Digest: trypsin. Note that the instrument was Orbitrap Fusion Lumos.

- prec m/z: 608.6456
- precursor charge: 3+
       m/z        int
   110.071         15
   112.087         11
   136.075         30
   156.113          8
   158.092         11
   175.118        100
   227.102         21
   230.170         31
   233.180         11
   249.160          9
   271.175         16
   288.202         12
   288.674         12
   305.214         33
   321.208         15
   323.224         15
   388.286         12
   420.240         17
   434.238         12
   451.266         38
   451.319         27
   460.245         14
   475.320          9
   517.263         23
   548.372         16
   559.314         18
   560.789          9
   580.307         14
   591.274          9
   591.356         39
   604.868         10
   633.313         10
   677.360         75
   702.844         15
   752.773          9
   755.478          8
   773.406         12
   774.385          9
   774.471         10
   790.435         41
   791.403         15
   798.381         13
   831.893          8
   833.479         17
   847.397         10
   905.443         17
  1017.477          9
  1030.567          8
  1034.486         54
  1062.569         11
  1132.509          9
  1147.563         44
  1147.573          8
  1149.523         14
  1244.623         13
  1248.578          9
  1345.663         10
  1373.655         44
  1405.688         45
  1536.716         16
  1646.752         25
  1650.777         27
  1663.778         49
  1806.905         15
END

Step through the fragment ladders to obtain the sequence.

With m/z 608.6456 and charge 3+, the precursor has a neutral mass of 1822.915 Da.

With water plus a proton (19.018) as the starting point, the y ladder from the C-terminus reads:
y1 175.118: +156.100 = R
y2 288.202: +113.084 = L/I
y3 451.266: +163.064 = Y
y4 580.307: +129.041 = E
y5 677.360: +97.053 = P
y6 791.403: +114.043 = N
y7 905.443: +114.040 = N
y8 1034.486: +129.043 = E
y9 1149.523: +115.037 = D
y10 1248.578: +99.055 = V
What remains between the final y ion and the whole peptide (MH+)? 575.34 = a gap that may be D + R, after taking off the terminal +304.21 (this step gives no order)

b-ion series, N-terminus onward, starting at 1.007 (a proton):
b1 420.240: +419.233 = D with the terminal +304.21
b? 790.435: +370.195 = an open gap
b? 1147.563: +357.128 = an open gap
b? 1244.623: +97.060 = P
b? 1373.655: +129.032 = E
b? 1536.716: +163.061 = Y
What is left from the last b ion to MH+ less water: 269.20 = a gap that may be L/I + R (this step gives no order)

Between the cleavages of b 420.240 and y 1248.578, by the precursor mass: 156.11 = R

The match is the peptide (tmtpro)-DRVDENNPEYLR. Its calculated mass is 1822.913 Da. Caveat: nothing in these steps tells L from I.

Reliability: 99%
Ion assignments: 175.118 -> y1; 677.360 -> y5; 1034.486 -> y8; 1373.655 -> b9; 1147.563 -> b7; 790.435 -> b4; 451.266 -> y3; 305.214 -> intact tag; 136.075 -> Imm-Y; 517.263 -> b6²⁺; 227.102 -> PE internal; 559.314 -> b2-NH3; 420.240 -> b1; 905.443 -> y7; 1536.716 -> b10; 271.175 -> y2-NH3; 702.844 -> y11²⁺; 791.403 -> y6; 1149.523 -> y9; 580.307 -> y4; 460.245 -> b5²⁺; 1244.623 -> b8; 773.406 -> b4-NH3; 434.238 -> y3-NH3; 288.674 -> b2²⁺; 288.202 -> y2; 158.092 -> y1-NH3; 112.087 -> Imm-R-NH3; 1345.663 -> a9; 1248.578 -> y10